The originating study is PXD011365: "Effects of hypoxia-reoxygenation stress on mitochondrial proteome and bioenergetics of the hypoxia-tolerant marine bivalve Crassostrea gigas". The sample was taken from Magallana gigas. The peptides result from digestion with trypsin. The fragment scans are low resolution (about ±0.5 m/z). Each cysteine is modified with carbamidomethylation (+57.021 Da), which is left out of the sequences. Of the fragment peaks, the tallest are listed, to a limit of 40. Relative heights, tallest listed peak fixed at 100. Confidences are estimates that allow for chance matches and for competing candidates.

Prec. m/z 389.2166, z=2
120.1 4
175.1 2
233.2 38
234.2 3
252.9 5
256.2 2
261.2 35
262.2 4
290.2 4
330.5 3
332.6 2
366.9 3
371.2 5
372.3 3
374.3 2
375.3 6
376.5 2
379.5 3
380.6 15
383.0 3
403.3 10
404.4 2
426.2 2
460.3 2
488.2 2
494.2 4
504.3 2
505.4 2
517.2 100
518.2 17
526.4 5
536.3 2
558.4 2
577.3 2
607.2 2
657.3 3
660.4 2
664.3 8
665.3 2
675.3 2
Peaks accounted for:
y5	517.2
y6	664.3
b4	403.3
a2	233.2
y2 or b2	261.2
prec-H2O²⁺	380.6
imm(F)	120.1
b4 isotope	404.4
y5 isotope	518.2
y6 isotope	665.3
ID: LFAANNK [fairly confident]
Formula: C35H56N10O10
Monoisotopic mass: 776.4181 Da
Explained intensity: 74%
Backbone bonds with an ion: 3 of 6
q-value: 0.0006
Protein: Latrophilin-3 (A0A8W8NAY6)
Organism: Magallana gigas
Residues whose order the peaks leave open: N5-K7